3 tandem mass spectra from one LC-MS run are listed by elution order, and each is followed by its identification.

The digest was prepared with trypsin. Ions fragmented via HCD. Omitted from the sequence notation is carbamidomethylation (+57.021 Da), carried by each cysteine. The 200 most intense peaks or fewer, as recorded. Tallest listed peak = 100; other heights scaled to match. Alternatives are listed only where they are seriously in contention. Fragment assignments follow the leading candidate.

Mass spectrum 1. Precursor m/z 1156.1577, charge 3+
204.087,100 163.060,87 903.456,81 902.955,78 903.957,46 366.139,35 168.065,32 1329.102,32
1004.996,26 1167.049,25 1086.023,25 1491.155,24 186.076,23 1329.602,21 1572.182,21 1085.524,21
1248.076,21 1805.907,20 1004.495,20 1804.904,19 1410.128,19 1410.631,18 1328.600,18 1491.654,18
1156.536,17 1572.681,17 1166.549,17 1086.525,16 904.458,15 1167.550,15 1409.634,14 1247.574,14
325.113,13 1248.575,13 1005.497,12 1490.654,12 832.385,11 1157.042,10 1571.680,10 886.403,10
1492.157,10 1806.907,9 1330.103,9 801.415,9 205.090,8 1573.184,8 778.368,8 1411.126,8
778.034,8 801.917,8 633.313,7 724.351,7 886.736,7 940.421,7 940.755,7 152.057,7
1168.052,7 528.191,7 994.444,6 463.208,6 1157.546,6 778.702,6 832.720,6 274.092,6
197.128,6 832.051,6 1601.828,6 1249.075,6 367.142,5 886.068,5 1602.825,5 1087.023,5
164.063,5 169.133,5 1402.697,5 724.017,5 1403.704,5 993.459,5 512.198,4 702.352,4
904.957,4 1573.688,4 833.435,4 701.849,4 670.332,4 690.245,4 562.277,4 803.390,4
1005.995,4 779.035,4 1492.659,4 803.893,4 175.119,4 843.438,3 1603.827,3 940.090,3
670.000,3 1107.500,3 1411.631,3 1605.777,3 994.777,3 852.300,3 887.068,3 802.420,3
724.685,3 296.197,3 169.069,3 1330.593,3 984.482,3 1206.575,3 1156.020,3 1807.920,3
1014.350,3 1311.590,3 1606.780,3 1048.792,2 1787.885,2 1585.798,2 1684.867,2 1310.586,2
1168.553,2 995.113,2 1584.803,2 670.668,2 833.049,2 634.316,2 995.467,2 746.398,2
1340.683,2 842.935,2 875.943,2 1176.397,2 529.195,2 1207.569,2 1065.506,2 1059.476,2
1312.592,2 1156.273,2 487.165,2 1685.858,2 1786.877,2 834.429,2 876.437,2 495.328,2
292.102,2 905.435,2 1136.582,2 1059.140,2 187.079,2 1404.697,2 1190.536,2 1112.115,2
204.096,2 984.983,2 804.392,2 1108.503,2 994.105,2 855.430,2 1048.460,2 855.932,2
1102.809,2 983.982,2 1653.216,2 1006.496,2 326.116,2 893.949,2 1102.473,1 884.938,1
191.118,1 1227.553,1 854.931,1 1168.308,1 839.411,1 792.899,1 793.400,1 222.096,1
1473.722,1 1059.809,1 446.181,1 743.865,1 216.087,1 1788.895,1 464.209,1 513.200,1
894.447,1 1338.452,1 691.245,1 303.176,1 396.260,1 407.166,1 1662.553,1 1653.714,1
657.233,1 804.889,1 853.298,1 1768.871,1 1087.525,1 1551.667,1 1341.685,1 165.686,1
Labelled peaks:
204.087	ox HexNAc
903.456	Y1++ M+1
902.955	Y1++
903.957	Y1++ M+2
366.139	ox HexHexNAc
168.065	ox HexNAc-2H2O
1004.996	Y2++ M+1
1167.049	Y4++ M+1
1086.023	Y3++ M+1
186.076	ox HexNAc-H2O
1085.524	Y3++
1248.076	Y5++ M+1
1805.907	Y1 M+1
1004.495	Y2++
1804.904	Y1
1166.549	Y4++
1086.525	Y3++ M+2
904.458	Y1++ M+3
1167.550	Y4++ M+2
1247.574	Y5++
1248.575	Y5++ M+2
1005.497	Y2++ M+2
832.385	Y5+++ M+1
1806.907	Y1 M+2
801.415	Y0++
205.090	ox HexNAc M+1
778.368	Y4+++ M+1
778.034	Y4+++
801.917	Y0++ M+1
633.313	y5
724.351	Y3+++ M+1
1168.052	Y4++ M+3
528.191	ox Hex2HexNAc
463.208	y3
778.702	Y4+++ M+2
832.720	Y5+++ M+2
197.128	int(PV)
832.051	Y5+++
1601.828	Y0
1249.075	Y5++ M+3
367.142	ox HexHexNAc M+1
1602.825	Y0 M+1
1087.023	Y3++ M+3
169.133	int(PV-CO)
1402.697	y12
724.017	Y3+++
1403.704	y12 M+1
993.459	y8
702.352	y12++ M+1
833.435	y7
701.849	y12++
670.332	Y2+++ M+1
562.277	y4
1005.995	Y2++ M+3
779.035	Y4+++ M+3
175.119	y1
1603.827	Y0 M+2
670.000	Y2+++
1107.500	y9
802.420	Y0++ M+2
724.685	Y3+++ M+2
296.197	int(PVV)
169.069	ox HexNAc-2H2O M+1
1206.575	y10
1807.920	Y1 M+3
670.668	Y2+++ M+2
833.049	Y5+++ M+3
634.316	y5 M+1
746.398	y6
529.195	ox Hex2HexNAc M+1
1207.569	y10 M+1
495.328	b5
187.079	ox HexNAc-H2O M+1
1404.697	y12 M+2
1108.503	y9 M+1
839.411	b8-NH3
1473.722	y13
446.181	y3-NH3
464.209	y3 M+1
303.176	y2
396.260	b4
Plausible peptides:
1. KAPVVNCSIAVCQR, glycosylated (about 1865 Da of glycan, composition uncertain): 0.90

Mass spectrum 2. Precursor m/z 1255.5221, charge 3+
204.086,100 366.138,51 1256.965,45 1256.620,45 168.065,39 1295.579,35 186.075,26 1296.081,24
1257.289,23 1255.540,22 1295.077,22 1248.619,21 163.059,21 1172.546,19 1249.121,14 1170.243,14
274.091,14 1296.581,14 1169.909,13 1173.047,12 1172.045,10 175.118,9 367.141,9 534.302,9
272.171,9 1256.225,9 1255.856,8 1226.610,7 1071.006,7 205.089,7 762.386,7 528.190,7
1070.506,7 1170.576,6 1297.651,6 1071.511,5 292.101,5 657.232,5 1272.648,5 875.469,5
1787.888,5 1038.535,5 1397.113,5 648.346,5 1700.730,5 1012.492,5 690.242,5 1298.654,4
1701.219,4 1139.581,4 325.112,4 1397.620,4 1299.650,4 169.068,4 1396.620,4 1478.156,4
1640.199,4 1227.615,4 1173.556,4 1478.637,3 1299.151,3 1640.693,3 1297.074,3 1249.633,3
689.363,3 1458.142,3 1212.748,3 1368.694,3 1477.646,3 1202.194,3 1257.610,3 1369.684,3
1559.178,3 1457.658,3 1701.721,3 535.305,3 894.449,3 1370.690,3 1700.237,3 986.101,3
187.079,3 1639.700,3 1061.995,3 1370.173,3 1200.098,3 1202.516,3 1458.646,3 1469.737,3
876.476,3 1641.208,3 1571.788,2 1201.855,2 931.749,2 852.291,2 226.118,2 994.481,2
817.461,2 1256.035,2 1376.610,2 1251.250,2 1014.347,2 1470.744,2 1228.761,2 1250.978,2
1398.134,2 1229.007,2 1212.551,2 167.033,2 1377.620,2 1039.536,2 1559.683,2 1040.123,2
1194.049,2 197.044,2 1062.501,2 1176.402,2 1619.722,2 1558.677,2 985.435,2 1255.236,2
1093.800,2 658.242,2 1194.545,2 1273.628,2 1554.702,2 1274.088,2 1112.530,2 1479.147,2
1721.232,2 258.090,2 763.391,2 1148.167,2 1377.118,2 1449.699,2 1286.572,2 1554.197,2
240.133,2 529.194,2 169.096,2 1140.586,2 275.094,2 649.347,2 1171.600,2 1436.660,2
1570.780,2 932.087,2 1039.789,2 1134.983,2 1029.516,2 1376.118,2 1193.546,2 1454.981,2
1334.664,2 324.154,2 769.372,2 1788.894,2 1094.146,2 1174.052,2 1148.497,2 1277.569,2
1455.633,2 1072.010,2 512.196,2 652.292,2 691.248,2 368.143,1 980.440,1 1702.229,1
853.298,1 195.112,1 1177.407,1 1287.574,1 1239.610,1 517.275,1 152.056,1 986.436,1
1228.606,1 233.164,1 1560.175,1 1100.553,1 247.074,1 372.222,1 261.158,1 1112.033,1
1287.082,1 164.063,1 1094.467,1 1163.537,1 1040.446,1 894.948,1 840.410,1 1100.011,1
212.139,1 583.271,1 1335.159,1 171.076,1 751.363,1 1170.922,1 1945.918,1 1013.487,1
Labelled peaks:
204.086	ox HexNAc
366.138	ox HexHexNAc
168.065	ox HexNAc-2H2O
1295.579	Y1++ M+1
186.075	ox HexNAc-H2O
1296.081	Y1++ M+2
1295.077	Y1++
1296.581	Y1++ M+3
175.118	y1
367.141	ox HexHexNAc M+1
534.302	y4
1226.610	y10
1071.006	y19++ M+1
205.089	ox HexNAc M+1
762.386	y6
528.190	ox Hex2HexNAc
1070.506	y19++
1297.651	y11
1071.511	y19++ M+2
875.469	y7
1038.535	y8
1397.113	Y2++ M+1
648.346	y5
1298.654	y11 M+1
1139.581	y9
1397.620	Y2++ M+2
1299.650	y11 M+2
169.068	ox HexNAc-2H2O M+1
1396.620	Y2++
1478.156	Y3++ M+1
1640.199	Y5++ M+1
1227.615	y10 M+1
1640.693	Y5++ M+2
1368.694	y12
1477.646	Y3++
1559.178	Y4++ M+1
535.305	y4 M+1
187.079	ox HexNAc-H2O M+1
1639.700	Y5++
1061.995	y19-NH3++
1469.737	y13
876.476	y7 M+1
1641.208	Y5++ M+3
1571.788	y14 M+1
1470.744	y13 M+1
1398.134	Y2++ M+3
1039.536	y8 M+1
1559.683	Y4++ M+2
1194.049	Y0++ M+1
1062.501	y19-NH3++ M+1
1558.677	Y4++
985.435	Y3+++
1194.545	Y0++ M+2
258.090	int(PC)
763.391	y6 M+1
529.194	ox Hex2HexNAc M+1
1140.586	y9 M+1
649.347	y5 M+1
1570.780	y14
1193.546	Y0++
1072.010	y19++ M+3
368.143	ox HexHexNAc M+2
195.112	int(PP)
517.275	y4-NH3
1560.175	Y4++ M+3
247.074	b2
Plausible peptides:
1. MDPPCTNTTAASTYLNNPYVR with an N-glycan of about 1378 Da, composition not settled: 0.90

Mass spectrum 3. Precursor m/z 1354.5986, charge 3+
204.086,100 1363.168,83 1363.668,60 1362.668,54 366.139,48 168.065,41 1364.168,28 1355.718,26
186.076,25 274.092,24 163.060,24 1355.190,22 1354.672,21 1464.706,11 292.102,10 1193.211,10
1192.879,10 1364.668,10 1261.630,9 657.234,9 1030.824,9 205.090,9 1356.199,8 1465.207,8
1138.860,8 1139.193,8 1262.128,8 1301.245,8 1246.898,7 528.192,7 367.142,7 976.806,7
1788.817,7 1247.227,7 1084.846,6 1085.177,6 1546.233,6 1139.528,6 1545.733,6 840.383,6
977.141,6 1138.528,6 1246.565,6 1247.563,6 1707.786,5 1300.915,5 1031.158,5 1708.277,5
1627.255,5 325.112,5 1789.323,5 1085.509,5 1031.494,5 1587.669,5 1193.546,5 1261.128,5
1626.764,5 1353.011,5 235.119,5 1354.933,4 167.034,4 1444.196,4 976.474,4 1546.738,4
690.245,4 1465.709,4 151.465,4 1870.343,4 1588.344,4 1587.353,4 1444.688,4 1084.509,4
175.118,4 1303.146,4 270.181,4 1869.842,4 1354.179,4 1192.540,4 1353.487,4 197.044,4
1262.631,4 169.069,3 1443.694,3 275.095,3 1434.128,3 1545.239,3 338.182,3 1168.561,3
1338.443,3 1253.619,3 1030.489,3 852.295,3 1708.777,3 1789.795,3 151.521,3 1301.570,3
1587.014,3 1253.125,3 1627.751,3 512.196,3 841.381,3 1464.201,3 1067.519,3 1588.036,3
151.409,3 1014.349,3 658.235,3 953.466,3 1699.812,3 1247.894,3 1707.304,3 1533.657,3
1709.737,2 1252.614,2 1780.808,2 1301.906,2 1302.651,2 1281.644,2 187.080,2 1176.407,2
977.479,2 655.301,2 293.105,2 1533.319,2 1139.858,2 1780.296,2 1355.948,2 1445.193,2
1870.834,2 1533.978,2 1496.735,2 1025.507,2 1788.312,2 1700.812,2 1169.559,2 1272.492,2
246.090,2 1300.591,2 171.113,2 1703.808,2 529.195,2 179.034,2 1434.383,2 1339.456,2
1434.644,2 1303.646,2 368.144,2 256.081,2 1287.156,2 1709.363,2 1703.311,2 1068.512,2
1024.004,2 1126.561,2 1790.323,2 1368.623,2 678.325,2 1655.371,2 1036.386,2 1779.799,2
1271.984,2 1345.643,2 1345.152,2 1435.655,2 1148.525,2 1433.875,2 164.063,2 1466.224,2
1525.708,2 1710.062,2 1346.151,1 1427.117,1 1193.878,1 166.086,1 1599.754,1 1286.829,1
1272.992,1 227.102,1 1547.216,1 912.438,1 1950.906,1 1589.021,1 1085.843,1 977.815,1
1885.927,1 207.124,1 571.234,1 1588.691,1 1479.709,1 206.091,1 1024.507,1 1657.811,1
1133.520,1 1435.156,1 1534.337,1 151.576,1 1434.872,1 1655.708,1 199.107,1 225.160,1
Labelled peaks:
204.086	ox HexNAc
1363.168	Y1++ M+1
1363.668	Y1++ M+2
1362.668	Y1++
366.139	ox HexHexNAc
168.065	ox HexNAc-2H2O
1364.168	Y1++ M+3
186.076	ox HexNAc-H2O
1261.630	Y0++ M+1
1030.824	Y3+++ M+1
205.090	ox HexNAc M+1
1138.860	Y5+++ M+1
1139.193	Y5+++ M+2
1262.128	Y0++ M+2
528.192	ox Hex2HexNAc
367.142	ox HexHexNAc M+1
976.806	Y2+++ M+1
1084.846	Y4+++ M+1
1085.177	Y4+++ M+2
1546.233	Y3++ M+2
1139.528	Y5+++ M+3
1545.733	Y3++ M+1
840.383	y7
977.141	Y2+++ M+2
1138.528	Y5+++
1031.158	Y3+++ M+2
1085.509	Y4+++ M+3
1031.494	Y3+++ M+3
1261.128	Y0++
235.119	int(PH)
976.474	Y2+++
1546.738	Y3++ M+3
1084.509	Y4+++
175.118	y1
270.181	b3
1262.631	Y0++ M+3
169.069	ox HexNAc-2H2O M+1
1545.239	Y3++
338.182	y2
1168.561	y10
1030.489	Y3+++
841.381	y7 M+1
1464.201	Y2++
1067.519	y9
953.466	y8
1707.304	Y5++
1281.644	y11
187.080	ox HexNAc-H2O M+1
977.479	Y2+++ M+3
655.301	y5
1496.735	y13
1025.507	b9
1169.559	y10 M+1
246.090	int(MN)
171.113	b2
529.195	ox Hex2HexNAc M+1
368.144	ox HexHexNAc M+2
1126.561	b10
678.325	b6
912.438	b8
207.124	int(PH-CO)
1479.709	y13-NH3
206.091	ox HexNAc M+2
Plausible peptides:
1. GLVMNYPHITNLTNLGQSTEYR plus an N-glycan near 1541 Da; its composition is open: 0.90